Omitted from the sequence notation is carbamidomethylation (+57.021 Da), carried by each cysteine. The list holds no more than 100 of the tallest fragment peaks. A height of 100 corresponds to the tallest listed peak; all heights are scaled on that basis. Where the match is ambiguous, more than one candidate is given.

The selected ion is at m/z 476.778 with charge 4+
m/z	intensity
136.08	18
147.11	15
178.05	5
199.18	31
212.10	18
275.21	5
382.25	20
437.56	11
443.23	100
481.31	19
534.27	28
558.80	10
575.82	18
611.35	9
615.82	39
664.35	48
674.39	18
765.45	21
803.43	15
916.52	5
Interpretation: KPGVVTTASGLQYEVVKK - high, 90%
Molecular formula: C86H146N22O26
Calculated monoisotopic mass: 1903.0779 Da
Organism: Pseudomonas putida
Assignments: 136.08 (imm(Y)); 147.11 (y1); 275.21 (y2); 382.25 (b4); 481.31 (b5); 575.82 (y10^2); 611.35 (y11^2); 765.45 (y6)

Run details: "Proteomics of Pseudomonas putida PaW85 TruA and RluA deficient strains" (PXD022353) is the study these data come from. Species: Pseudomonas putida KT2440. Recorded for this sample: strain: PaW85 (KT2440 isogenic); material: whole cells; genotype: truA deletion; medium: M9 glucose + casamino acids; time: mid-log phase. The protease here was trypsin. Instrument for these spectra: LTQ Orbitrap XL.